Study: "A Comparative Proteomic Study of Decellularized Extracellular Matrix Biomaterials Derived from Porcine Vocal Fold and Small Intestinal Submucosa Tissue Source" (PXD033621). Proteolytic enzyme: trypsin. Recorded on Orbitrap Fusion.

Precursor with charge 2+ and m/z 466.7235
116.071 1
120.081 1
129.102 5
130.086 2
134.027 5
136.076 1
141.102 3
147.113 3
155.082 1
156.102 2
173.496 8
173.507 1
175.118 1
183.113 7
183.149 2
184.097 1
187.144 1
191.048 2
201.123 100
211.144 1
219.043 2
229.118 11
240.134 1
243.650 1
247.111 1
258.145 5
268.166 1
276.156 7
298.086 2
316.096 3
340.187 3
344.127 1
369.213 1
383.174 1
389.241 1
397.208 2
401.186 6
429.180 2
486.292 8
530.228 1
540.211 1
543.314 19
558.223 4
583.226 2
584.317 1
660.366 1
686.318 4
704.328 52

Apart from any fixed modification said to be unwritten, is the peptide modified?
Yes, record carboxymethylation on C3.

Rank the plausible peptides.
DLC[+58.0055]GPLEK (prob. 99%)

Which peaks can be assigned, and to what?
147.113 = y(1)+; 276.156 = y(2)+; 389.241 = y(3)+; 486.292 = y(4)+; 243.650 = y(4)++; 543.314 = y(5)+; 704.328 = y(6)+; 229.118 = b(2)+; 129.102 = y(1)-H2O+; 130.086 = y(1)-NH3+; 258.145 = y(2)-H2O+; 686.318 = y(6)-H2O+; 201.123 = a(2)+; 155.082 = internal GP; 183.149 = internal PL-CO; 191.048 = internal C[+58.0055]G-CO; 211.144 = internal PL; 219.043 = internal C[+58.0055]G; 268.166 = internal GPL; 316.096 = internal C[+58.0055]GP; 340.187 = internal PLE; 397.208 = internal GPLE; 429.180 = internal LC[+58.0055]GP